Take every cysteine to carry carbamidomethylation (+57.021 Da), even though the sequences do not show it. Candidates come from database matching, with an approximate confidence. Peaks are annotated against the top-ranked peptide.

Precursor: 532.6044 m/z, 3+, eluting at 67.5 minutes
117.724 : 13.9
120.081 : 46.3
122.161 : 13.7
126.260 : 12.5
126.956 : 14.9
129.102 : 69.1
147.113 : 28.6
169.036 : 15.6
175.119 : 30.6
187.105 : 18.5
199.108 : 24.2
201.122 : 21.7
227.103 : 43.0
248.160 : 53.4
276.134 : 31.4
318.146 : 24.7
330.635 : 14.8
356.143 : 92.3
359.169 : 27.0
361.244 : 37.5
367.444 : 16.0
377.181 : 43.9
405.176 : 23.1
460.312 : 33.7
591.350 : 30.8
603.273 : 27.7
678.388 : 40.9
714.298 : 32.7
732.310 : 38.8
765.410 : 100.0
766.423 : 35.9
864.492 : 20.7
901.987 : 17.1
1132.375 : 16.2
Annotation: [(120.081, "immonium F"), (129.102, "y(1)-H2O"), (147.113, "y(1)"), (187.105, "internal VS"), (199.108, "internal TP"), (227.103, "internal PE"), (248.160, "y(2)"), (276.134, "b(2)"), (318.146, "internal SMV"), (356.143, "internal PEE"), (359.169, "b(3)-H2O"), (361.244, "y(3)"), (377.181, "b(3)"), (460.312, "y(4)"), (591.350, "y(5)"), (603.273, "b(5)"), (678.388, "y(6)"), (714.298, "b(6)-H2O"), (732.310, "b(6)"), (765.410, "y(7)"), (864.492, "y(8)")]
First choice: QFTPEEVSSMVLTK
Probability correct: 99%
Modified residues: none
Error: +0.1 ppm
Explained intensity: 78%
Bonds covered: 11 of 13
Protein match: Endoplasmic reticulum chaperone BIP (ASPBRDRAFT_54786, A0A1L9UND1)
Species: Aspergillus brasiliensis
Order taken from the database: Q1-F2, P4-E5

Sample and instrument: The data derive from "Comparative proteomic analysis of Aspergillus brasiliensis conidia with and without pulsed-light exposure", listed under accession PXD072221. Species sampled: Aspergillus brasiliensis CBS 101740. Sample details: strain: CBS 101740; material: conidia; treatment: pulsed light; dose: 1.24 J/cm2. The digest was prepared with trypsin. Recorded on Q Exactive HF.